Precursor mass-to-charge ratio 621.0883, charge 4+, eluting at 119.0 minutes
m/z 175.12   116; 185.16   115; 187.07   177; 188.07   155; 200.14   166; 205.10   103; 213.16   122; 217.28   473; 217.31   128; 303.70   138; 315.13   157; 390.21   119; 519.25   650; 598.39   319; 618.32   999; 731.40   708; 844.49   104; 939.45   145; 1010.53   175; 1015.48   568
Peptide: GEQLEAAINALKNGEVLLVENTR
Confidence in the match: probable, 90%
Elemental formula: C106H181N31O37
Precursor mass error: +0.3 ppm
Explained intensity: 58%
Organism: Streptococcus mutans
Precursor neutral mass: 2480.324 Da
Order taken from the database: G1-E2, L4-V16, N21-T22
Explained peaks: 175.12 -> y1; 185.16 -> int(VL-28); 187.07 -> b2; 213.16 -> int(VL); 315.13 -> b3; 390.21 -> y3; 519.25 -> y4; 618.32 -> y5; 731.40 -> y6; 844.49 -> y7

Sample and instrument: The material is from Streptococcus mutans serotype C. Experimental condition: material: cytoplasmic membrane; medium: Terleckyj defined medium; genotype: srtA deletion. For digestion, trypsin was used. The data come from Q Exactive HF.